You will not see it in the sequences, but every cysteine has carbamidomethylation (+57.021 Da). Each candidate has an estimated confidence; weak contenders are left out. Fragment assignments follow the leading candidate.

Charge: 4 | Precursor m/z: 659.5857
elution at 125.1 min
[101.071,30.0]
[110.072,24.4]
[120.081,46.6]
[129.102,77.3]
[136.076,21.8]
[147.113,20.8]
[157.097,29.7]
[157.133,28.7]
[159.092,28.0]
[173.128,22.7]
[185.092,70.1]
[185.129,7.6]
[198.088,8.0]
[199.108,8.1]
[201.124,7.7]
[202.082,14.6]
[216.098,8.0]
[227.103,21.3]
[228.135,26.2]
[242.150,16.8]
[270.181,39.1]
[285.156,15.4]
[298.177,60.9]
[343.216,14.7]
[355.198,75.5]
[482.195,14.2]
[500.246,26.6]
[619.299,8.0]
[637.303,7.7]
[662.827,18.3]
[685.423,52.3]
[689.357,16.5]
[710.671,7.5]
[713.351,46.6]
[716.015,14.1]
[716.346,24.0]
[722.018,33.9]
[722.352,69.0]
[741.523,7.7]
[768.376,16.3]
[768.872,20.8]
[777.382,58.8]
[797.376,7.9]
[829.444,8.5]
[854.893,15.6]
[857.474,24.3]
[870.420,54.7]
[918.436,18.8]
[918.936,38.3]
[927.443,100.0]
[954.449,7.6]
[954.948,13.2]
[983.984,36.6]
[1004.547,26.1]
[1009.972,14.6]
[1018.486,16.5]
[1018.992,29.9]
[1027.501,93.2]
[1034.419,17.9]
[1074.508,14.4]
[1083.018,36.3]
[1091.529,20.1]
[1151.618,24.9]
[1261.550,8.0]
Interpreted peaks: y(1)+ (147.11), y(4)+ (500.25), y(5)+ (637.30), y(11)++ (662.83), y(12)++ (713.35), y(13)++ (777.38), y(14)++ (870.42), y(15)++ (927.44), y(16)++ (983.98), y(17)++ (1027.50), y(18)++ (1091.53), b(2)+ (185.09), b(3)+ (298.18), b(4)+ (355.20), y(1)-H2O+ (129.10), y(5)-H2O+ (619.30), y(13)-H2O++ (768.38), y(13)-NH3++ (768.87), y(15)-H2O++ (918.44), y(15)-NH3++ (918.94), y(17)-NH3++ (1018.99), y(18)-NH3++ (1083.02), a(2)+ (157.10), a(3)+ (270.18), AL-CO internal (157.13), SI-CO internal (173.13), AL internal (185.13), QS-H2O internal (198.09), SI internal (201.12), QS internal (216.10), VQ internal (228.14), ALG internal (242.15), GVQ internal (285.16), Q immonium (101.07), H immonium (110.07), F immonium (120.08), W immonium (159.09)
Top candidate: (ac)-AALGVQSINWQTAFNRQAHHTDK - 99%
Error: +3.2 ppm
Explained intensity: 71%
Bonds covered: 14 of 22
Organism: Homo sapiens

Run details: In terms of species, the sample is from Homo sapiens. Conditions of this sample: material: stimulated saliva; extract: LysC and trypsin digest; method: nano-LC C18 reversed phase, Q Exactive HF, top12 DDA HCD. Digestion was done with trypsin. Acquired with HCD fragmentation.